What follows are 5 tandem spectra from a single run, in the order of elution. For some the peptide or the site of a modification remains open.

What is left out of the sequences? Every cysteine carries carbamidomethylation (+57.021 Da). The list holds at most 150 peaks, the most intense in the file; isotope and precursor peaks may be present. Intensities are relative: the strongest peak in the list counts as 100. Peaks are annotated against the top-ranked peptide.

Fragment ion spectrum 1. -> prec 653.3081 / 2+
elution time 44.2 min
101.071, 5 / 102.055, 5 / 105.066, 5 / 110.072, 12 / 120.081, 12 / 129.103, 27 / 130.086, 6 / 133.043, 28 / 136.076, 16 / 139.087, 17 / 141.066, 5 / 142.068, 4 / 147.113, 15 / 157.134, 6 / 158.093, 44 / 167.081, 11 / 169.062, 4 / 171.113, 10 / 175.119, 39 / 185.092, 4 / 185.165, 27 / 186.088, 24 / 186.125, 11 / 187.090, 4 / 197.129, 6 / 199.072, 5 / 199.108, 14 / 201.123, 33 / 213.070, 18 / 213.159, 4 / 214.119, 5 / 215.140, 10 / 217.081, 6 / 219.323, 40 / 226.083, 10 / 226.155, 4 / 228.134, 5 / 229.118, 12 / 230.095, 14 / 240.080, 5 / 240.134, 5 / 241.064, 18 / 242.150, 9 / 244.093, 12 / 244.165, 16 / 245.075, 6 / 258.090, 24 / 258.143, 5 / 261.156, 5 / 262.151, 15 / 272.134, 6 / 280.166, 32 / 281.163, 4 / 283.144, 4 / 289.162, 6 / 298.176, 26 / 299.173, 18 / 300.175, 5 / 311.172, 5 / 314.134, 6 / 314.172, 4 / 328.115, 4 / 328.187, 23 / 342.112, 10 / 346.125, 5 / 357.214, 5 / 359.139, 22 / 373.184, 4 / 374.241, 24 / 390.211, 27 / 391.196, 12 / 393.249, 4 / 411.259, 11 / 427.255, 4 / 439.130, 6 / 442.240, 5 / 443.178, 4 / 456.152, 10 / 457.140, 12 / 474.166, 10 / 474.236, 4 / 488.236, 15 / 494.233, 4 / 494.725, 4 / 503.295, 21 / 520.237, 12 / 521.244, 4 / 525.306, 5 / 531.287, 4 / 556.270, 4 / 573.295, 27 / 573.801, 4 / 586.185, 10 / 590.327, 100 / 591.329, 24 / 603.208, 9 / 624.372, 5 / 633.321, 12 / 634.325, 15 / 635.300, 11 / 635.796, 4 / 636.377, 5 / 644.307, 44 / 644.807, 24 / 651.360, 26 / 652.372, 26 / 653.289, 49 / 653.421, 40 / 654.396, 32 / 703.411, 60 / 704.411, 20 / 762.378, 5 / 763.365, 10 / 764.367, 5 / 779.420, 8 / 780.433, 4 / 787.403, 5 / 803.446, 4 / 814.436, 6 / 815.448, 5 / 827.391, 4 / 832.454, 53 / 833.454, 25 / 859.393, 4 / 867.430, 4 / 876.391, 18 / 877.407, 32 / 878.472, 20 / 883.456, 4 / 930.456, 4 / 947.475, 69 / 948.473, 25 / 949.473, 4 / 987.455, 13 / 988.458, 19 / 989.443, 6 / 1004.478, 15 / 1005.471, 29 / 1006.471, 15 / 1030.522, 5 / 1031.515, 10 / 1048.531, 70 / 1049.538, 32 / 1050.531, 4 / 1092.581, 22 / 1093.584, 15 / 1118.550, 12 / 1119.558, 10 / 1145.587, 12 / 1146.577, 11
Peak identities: y1 +R 175.119; y2 +N 289.162; y3 +T 390.211; y4 +L 503.295; y5 +S 590.327; y6 +L 703.411; y7 +E 832.454; y8 +D 947.475; y9 +T 1048.531; y10 +P 1145.587; y10(2+) 573.295; b2 +CP 258.090; b3 +T 359.139; b4 +D 474.166; b5 +E 603.208; y1-NH3 158.093; y2-NH3 272.134; y3-NH3 373.184; y7-H2O 814.436; y8-NH3 930.456; y9-H2O 1030.522; b2-H2O 240.080; b4-H2O 456.152; a1 133.043; a2 230.095; p-H2O(2+) 644.307; internal PT-CO 171.113; internal LT-H2O 197.129; internal TD-H2O 199.072; internal PT 199.108; internal LS 201.123; internal LT 215.140; internal TD 217.081; internal PTD 314.134; internal TDE-H2O 328.115; internal TDE 346.125; internal PTDE 443.178; imm. E 102.055; y10(2+) M+1 573.801; y5 M+1 591.329; p-H2O(2+) M+1 644.807; y6 M+1 704.411; y7 M+1 833.454; y8 M+1 948.473; y8 M+2 949.473; y9 M+1 1049.538
Sequence: CPTDELSLTNR
Match confidence: almost certain
Lower-ranked matches: none close

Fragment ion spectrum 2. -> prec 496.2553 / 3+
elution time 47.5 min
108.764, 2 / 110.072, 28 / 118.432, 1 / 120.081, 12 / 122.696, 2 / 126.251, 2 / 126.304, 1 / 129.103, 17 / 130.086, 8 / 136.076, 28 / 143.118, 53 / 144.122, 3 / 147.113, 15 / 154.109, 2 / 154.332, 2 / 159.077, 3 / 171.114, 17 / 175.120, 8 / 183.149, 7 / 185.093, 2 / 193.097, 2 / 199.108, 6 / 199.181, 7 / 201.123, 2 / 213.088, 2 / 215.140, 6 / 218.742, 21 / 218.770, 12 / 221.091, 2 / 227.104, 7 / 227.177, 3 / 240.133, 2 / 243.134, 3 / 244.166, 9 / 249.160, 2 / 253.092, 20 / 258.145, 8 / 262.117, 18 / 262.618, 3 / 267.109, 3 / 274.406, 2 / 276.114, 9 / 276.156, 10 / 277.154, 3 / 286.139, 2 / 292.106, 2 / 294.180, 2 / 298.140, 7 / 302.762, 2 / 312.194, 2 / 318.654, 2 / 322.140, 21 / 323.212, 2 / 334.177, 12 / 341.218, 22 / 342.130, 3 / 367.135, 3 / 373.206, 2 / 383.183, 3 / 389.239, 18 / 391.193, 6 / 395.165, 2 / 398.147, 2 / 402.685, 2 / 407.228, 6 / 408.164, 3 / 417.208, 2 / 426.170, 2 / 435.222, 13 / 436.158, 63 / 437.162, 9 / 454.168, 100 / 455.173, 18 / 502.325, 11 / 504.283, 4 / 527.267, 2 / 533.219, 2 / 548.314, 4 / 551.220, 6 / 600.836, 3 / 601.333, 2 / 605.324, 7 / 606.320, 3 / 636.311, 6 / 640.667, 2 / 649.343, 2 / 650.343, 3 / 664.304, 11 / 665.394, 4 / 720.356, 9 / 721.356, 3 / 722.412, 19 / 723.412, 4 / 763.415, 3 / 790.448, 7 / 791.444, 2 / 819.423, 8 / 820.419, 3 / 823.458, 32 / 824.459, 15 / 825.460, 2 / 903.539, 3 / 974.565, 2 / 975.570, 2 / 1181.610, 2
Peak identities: y1 +K 147.113; y2 +E 276.156; y3 +I 389.239; y4 +I 502.325; y5 +Y 665.394; y6 +G 722.412; y7 +T 823.458; b2 +HD 253.092; b4 +GG 367.135; b5 +S 454.168; b6 +P 551.220; b6(2+) 276.114; b7 +I 664.304; b8(2+) +T 383.183; y1-H2O 129.103; y1-NH3 130.086; y2-H2O 258.145; b3-H2O 292.106; b5-H2O 436.158; b6-H2O(2+) 267.109; b9-H2O(2+) 402.685; a7 636.311; internal TG 159.077; internal SP 185.093; internal GY-CO 193.097; internal II-CO 199.181; internal IT 215.140; internal GY 221.091; internal II 227.177; internal IE 243.134; internal YI-CO 249.160; internal YI 277.154; internal PIT-H2O 294.180; internal PIT 312.194; internal TGY 322.140; internal GYI 334.177; internal ITGY 435.222; imm. H 110.072; imm. Y 136.076; b5-H2O M+1 437.162; b5 M+1 455.173; y6 M+1 723.412; y7 M+1 824.459; y7 M+2 825.460
Sequence: HDGGSPITGYIIEK
Match confidence: almost certain
Lower-ranked matches: none close
Likely also present: GLDPEALTGKYPPK, charge 3, m/z 495.93; its peaks: b2 171.114; y2 244.166; b3 286.139; y3 341.218; y4 504.283; y7 790.448; y9 974.565

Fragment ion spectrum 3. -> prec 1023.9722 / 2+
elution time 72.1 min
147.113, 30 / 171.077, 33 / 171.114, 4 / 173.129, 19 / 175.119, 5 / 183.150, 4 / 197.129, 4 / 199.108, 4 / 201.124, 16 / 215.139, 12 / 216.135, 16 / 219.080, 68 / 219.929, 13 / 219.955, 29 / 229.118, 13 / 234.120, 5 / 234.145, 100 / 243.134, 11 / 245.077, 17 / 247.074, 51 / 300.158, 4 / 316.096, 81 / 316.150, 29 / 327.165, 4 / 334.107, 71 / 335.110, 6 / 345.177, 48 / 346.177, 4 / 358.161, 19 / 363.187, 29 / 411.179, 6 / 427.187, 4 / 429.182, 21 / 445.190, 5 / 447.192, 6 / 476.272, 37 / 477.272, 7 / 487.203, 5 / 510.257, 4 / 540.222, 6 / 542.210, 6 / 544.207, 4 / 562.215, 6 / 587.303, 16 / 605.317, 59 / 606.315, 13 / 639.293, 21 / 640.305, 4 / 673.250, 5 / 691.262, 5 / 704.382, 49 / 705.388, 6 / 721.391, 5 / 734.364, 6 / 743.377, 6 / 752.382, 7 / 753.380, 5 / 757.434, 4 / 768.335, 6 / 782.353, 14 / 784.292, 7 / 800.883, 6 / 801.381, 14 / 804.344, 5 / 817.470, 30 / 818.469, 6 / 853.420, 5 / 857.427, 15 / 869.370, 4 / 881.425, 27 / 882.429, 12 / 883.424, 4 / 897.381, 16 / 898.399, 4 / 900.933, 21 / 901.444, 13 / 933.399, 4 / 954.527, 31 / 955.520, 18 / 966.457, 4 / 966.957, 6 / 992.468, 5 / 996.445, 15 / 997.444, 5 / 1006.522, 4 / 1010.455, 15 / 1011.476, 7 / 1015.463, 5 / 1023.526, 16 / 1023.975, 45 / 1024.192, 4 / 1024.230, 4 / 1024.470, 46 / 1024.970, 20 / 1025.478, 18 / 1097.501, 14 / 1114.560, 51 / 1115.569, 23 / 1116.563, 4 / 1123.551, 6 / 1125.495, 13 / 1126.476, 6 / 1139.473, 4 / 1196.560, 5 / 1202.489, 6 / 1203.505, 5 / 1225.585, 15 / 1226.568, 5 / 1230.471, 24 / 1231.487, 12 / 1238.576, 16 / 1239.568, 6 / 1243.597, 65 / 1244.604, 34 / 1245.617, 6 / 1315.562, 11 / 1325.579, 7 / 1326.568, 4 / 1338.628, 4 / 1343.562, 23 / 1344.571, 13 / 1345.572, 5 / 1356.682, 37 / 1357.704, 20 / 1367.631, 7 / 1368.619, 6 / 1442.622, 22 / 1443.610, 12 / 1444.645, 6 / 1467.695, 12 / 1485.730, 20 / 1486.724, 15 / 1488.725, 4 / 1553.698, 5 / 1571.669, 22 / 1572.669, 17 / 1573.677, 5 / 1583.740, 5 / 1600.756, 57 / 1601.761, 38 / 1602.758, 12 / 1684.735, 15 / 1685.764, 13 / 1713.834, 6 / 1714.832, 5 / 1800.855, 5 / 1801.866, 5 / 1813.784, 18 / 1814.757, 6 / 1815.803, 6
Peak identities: y1 +K 147.113; y2 +S 234.145; y3 +E 363.187; y4 +L 476.272; y5 +E 605.317; y6 +V 704.382; y7 +L 817.470; y8 +H 954.527; y9 +C 1114.560; y10 +E 1243.597; y11 +L 1356.682; y12 +E 1485.730; y12(2+) 743.377; y13 +D 1600.756; y13(2+) 800.883; y14 +I 1713.834; y14(2+) 857.427; y15 +S 1800.855; y15(2+) 900.933; y16(2+) +M 966.457; b2 +DM 247.074; b3 +S 334.107; b4 +I 447.192; b5 +D 562.215; b6 +E 691.262; b7 +L 804.344; b8 +E 933.399; b10 +CH 1230.471; b11 +L 1343.562; b12 +V 1442.622; b13 +E 1571.669; b14 +L 1684.735; b15 +E 1813.784; y2-H2O 216.135; y3-H2O 345.177; y5-H2O 587.303; y10-H2O 1225.585; y10-NH3 1226.568; y12-H2O 1467.695; y12-H2O(2+) 734.364; y13-NH3 1583.740; b3-H2O 316.096; b4-H2O 429.182; b5-H2O 544.207; b6-H2O 673.250; b15-H2O(2+) 898.399; a2 219.080; a10 1202.489; a11 1315.562; p-NH3(2+) 1015.463; p(2+) 1023.975; internal SI-CO 173.129; internal SI 201.124; internal EL-CO 215.139; internal ID 229.118; internal EL 243.134; internal DE 245.077; internal SID 316.150; internal IDE 358.161; internal CHL 411.179; internal SIDE 445.190; internal DELE 487.203; internal LECH 540.222; b3 M+1 335.110; y3-H2O M+1 346.177; y4 M+1 477.272; y5 M+1 606.315; y6 M+1 705.388; y7 M+1 818.469; y16(2+) M+1 966.957; p(2+) M+1 1024.470; p(2+) M+2 1024.970; p(2+) M+3 1025.478; y9 M+1 1115.569; y9 M+2 1116.563; y10 M+1 1244.604; y10 M+2 1245.617; b11 M+1 1344.571; b11 M+2 1345.572; y12 M+1 1486.724; b13 M+1 1572.669; b13 M+2 1573.677; y13 M+1 1601.761; y13 M+2 1602.758; y14 M+1 1714.832; y15 M+1 1801.866
Sequence: DMSIDELECHLVELESK
Match confidence: almost certain
Lower-ranked matches: none close

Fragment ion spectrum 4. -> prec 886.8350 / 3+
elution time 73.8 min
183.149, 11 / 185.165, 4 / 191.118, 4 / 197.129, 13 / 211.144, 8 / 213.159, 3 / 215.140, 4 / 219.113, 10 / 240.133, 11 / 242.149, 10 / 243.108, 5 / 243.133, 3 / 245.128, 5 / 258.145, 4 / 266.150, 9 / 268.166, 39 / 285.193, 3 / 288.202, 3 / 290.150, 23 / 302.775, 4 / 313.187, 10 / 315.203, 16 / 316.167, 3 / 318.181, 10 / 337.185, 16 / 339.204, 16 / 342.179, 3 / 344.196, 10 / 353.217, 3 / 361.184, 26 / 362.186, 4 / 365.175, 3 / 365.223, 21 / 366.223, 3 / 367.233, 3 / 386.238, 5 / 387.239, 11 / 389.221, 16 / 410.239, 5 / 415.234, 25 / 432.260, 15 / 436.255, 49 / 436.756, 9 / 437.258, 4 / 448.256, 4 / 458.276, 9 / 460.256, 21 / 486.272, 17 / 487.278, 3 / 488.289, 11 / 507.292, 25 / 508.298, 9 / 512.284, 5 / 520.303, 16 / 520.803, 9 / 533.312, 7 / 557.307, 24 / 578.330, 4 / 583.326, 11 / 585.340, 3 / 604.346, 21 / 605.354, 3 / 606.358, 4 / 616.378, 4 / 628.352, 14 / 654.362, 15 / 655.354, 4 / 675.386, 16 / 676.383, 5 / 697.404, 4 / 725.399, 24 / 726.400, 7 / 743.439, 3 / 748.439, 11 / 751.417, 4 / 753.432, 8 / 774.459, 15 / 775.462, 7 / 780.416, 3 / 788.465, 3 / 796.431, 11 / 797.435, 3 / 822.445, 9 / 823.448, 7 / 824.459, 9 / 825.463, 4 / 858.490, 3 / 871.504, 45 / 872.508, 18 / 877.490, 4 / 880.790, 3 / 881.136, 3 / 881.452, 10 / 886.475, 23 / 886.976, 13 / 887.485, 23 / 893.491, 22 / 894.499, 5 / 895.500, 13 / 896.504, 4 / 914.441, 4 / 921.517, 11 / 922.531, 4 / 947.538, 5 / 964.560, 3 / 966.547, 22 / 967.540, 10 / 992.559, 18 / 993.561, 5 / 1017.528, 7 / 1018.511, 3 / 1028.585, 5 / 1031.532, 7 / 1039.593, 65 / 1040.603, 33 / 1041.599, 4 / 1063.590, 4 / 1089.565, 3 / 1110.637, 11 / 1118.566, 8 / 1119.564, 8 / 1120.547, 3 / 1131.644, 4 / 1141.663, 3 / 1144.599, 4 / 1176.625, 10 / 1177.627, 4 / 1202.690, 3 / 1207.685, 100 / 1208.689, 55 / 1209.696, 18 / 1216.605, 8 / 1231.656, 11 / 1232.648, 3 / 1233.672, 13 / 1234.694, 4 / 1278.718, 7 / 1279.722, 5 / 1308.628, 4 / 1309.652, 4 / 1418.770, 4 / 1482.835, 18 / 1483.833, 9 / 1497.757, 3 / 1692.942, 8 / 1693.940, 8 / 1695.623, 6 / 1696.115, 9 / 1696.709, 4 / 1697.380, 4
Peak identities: y3 +PAK 315.203; y4 +A 386.238; y6 +FA 604.346; y7 +A 675.386; y8 +V 774.459; y9 +P 871.504; y9(2+) 436.255; y11 +PA 1039.593; y11(2+) 520.303; y12 +A 1110.637; y13 +P 1207.685; y14 +A 1278.718; y16 +GF 1482.835; y18 +PL 1692.942; b3 +VAF 318.181; b4 +A 389.221; b5 +A 460.256; b6 +P 557.307; b7 +A 628.352; b8 +P 725.399; b9 +V 824.459; b10 +A 895.500; b11 +A 966.547; b12 +P 1063.590; b10-H2O 877.490; a5 432.260; a8 697.404; internal PL-CO 183.149; internal AF-CO 191.118; internal PV 197.129; internal PL 211.144; internal AF 219.113; internal AAP 240.133; internal VAA 242.149; internal PAP 266.150; internal APV 268.166; internal AFA 290.150; internal FAP 316.167; internal APAP 337.185; internal APVA 339.204; internal AAPL 353.217; internal AFAA 361.184; internal PLGF 415.234; internal PLGFA 486.272; internal PAPVAA 507.292; internal PAPAPV 533.312; internal PLGFAP 583.326; internal AFAA M+1 362.186; y9(2+) M+1 436.756; y9(2+) M+2 437.258; internal PLGFA M+1 487.278; internal PAPVAA M+1 508.298; y11(2+) M+1 520.803; y6 M+1 605.354; y7 M+1 676.383; b8 M+1 726.400; y8 M+1 775.462; b9 M+1 825.463; y9 M+1 872.508; b10 M+1 896.504; y11 M+1 1040.603; y11 M+2 1041.599; y13 M+1 1208.689; y13 M+2 1209.696; y14 M+1 1279.722; y16 M+1 1483.833; y18 M+1 1693.940
Sequence: VAFAAPAPVAAPLGFAPAPAPVAFAAPAK
Match confidence: almost certain
Lower-ranked matches: none close

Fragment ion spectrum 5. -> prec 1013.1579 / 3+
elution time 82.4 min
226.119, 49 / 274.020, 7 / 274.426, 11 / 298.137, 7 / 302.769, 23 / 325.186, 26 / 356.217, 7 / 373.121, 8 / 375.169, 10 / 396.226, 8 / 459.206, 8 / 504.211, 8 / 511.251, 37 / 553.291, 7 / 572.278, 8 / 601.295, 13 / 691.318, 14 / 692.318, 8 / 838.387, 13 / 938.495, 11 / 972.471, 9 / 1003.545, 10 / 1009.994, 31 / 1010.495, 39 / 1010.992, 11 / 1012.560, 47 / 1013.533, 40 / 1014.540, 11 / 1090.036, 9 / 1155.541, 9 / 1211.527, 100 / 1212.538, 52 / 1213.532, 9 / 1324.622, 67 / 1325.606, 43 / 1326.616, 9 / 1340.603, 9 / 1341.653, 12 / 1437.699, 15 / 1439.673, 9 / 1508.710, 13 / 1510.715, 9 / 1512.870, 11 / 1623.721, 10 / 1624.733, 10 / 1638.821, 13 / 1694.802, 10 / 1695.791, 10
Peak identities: y5 691.318; y6 +F 838.387; y10 1211.527; y11 +L 1324.622; y12 +I 1437.699; y15 +ADA 1694.802; y18(2+) +PQV 1009.994; b3 +LLE 356.217; b5 +MN 601.295; internal PQ 226.119; internal PQV 325.186; internal NLM(ox) 375.169; internal APQV 396.226; internal PQVAD 511.251; y5 M+1 692.318; y18(2+) M+1 1010.495; y18(2+) M+2 1010.992; y10 M+1 1212.538; y10 M+2 1213.532
Sequence: LLEMNLM(ox)SAPQVADAILGNAMFTHYDR
Match confidence: more likely than not
Lower-ranked matches: LLEM(ox)NLMSAPQVADAILGNAMFTHYDR (less likely)

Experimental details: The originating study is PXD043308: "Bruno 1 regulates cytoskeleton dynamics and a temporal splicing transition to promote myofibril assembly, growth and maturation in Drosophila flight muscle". Sample origin: Drosophila melanogaster. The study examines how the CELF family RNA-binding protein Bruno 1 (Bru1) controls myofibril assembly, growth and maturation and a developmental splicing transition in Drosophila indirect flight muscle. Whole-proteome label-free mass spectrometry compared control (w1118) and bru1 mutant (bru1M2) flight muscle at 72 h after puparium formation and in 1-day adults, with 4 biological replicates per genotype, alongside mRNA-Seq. Experimental condition: material: flight muscle. The digest was prepared with trypsin. Acquisition details: instrument Q Exactive HF, fragmentation HCD.